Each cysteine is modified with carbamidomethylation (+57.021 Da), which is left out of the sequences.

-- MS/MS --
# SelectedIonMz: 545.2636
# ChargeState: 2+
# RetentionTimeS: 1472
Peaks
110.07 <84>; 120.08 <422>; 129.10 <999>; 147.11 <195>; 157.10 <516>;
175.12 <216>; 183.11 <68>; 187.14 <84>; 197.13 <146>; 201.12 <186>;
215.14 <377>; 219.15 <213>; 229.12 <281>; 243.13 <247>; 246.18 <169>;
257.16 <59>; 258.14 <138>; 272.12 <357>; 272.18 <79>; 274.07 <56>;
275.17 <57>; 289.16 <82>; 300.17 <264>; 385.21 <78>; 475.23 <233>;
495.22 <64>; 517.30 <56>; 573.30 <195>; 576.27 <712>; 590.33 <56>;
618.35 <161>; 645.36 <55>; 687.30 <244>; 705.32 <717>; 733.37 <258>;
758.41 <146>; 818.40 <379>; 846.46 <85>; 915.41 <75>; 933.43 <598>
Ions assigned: [(175.12, "y1 +R"), (289.16, "y2 +N"), (475.23, "y4 +GE"), (576.27, "y5 +T"), (705.32, "y6 +E"), (818.40, "y7 +L"), (933.43, "y8 +D"), (157.10, "b1 +(+43.01)-I"), (272.12, "b2 +D"), (385.21, "b3 +L"), (915.41, "b8"), (687.30, "y6-H2O"), (129.10, "a1"), (201.12, "int(DL-CO)"), (215.14, "int(LE-CO)"), (229.12, "int(DL)"), (243.13, "int(LE)")]
Possible identities:
1. (+43.01)-IDLETGENR (confidence 0.85)
Error: +2.6 ppm | Backbone bonds with an ion: 7 of 8 | Source protein: Prolow-density lipoprotein receptor-related protein 1 (Lrp1, Q91ZX7) | Protein's organism: Mus musculus | Precursor neutral mass: 1088.513 Da

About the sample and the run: Species sampled: Mus musculus. Biotinylated probe pulldowns from NIH3T3 cell lysates; on-bead reduction, alkylation and trypsin digestion; C18 stage-tip desalting; TMT6/TMT10 labelling or label-free; Orbitrap Eclipse with real-time search and Q Exactive HF. Experimental condition: strain: NIH3T3; material: cell lysate; extract: biotinylated 20(S)-hydroxycholesterol probe pulldown. The proteins were cleaved with trypsin. Ions fragmented via HCD.